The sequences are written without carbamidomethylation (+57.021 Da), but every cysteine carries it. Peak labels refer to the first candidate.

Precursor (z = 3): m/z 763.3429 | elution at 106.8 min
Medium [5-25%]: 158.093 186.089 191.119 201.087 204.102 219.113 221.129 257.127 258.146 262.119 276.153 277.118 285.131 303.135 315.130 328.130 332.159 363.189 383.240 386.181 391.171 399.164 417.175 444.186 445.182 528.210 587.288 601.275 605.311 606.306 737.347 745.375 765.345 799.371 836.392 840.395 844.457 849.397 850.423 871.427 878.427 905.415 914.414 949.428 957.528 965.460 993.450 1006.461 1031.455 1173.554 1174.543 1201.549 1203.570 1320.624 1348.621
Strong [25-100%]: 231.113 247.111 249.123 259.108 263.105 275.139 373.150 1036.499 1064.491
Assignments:
| m/z | ion |
|---|---|
| 276.15 | y2 +EK |
| 363.19 | y3 +S |
| 605.31 | y5 +T[Formyl]L |
| 765.35 | y6 +C |
| 878.43 | y7 +I |
| 993.45 | y8 +D |
| 1064.49 | y9 +A |
| 1201.55 | y10 +H |
| 601.28 | y10^2 |
| 1348.62 | y11 +F |
| 849.40 | y14^2 +TFT |
| 949.43 | y16^2 +AE |
| 1006.46 | y17^2 +N |
| 277.12 | b2 +EF |
| 258.15 | y2-18 |
| 840.40 | y14-18^2 |
| 905.42 | y15-17^2 |
| 259.11 | b2-18 |
| 373.15 | b3-18 |
| 444.19 | b4-18 |
| 249.12 | a2 |
| 201.09 | AE internal |
| 262.12 | FN internal |
| 315.13 | NAE internal |
| 386.18 | TFH internal |
Possible peptides:
#1 EFNAETFTFHADICT[Formyl]LSEK: moderate
Neutral mass: 2287.007 Da

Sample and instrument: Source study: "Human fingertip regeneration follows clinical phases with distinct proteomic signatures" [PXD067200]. Taxonomy: Homo sapiens. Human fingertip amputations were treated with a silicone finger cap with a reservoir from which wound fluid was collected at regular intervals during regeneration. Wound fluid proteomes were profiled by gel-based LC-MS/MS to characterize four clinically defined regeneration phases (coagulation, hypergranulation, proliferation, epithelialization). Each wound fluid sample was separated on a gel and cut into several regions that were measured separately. Sample conditions: material: wound fluid; clinical group: fingertip amputation wound; treatment: silicone finger cap. The peptides result from digestion with trypsin. Mass spectrometer: Q Exactive HF.